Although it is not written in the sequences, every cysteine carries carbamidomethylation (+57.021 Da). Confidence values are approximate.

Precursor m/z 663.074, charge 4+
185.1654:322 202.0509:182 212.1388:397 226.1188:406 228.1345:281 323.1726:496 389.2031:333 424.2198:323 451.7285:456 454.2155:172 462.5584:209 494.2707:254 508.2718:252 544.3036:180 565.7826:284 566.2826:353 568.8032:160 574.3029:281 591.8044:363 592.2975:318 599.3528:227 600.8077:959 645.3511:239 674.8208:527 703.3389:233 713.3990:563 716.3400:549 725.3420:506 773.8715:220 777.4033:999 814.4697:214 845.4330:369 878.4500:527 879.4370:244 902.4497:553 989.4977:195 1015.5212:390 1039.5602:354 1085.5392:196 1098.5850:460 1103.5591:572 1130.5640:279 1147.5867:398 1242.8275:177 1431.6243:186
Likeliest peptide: AVVHHTAEGIDW[Dioxidation]TPPQTPSM[Oxidation]WIK
Conf.: 75%
Competing matches: AVVHHTAEGIDW[Dioxidation]TPPQTPSMW[Oxidation]IK, probability 15%
Protein: Chitin-binding type-3 domain-containing protein (RvY_12483-1, A0A1D1VTF5); Protein positions: 219-241; Species: Ramazzottius varieornatus; Precursor neutral mass: 2648.267 Da
Peaks accounted for (top candidate):
ion	m/z
y6	777.4033
y10++	600.8077
y9	1103.5591
y6-CH4SO	713.3990
b9	902.4497
b13-H2O++	716.3400
y7	878.4500
b12++	674.8208
b13++	725.3420
b6++	323.1726
b9++	451.7285
internal PQ	226.1188
b10	1015.5212
b8	845.4330
y10-H2O++	591.8044
y9-CH4SO	1039.5602
b11++ isotope	566.2826
y6++	389.2031
internal TPPQ	424.2198
y10-NH3++	592.2975
b11++	565.7826
b11	1130.5640
b10++	508.2718
b6	645.3511
b14++	773.8715
y9-H2O	1085.5392
b5	544.3036

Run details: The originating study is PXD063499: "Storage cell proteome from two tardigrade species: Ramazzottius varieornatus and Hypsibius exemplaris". Species listed for the study: Ramazzottius varieornatus and Hypsibius exemplaris. Storage cells from 100 starved adults per replicate isolated in HBSS, filtered (35 µm), processed with iST kit (lysis, trypsin digestion); nanoLC C18 120 min gradient, Orbitrap Exploris 480 with FAIMS (CV -45/-60), DDA HCD. Conditions of this sample: material: storage cells; treatment: starved 48 h. Proteolytic enzyme: trypsin. Instrument: Orbitrap Exploris 480 (fragmentation by HCD).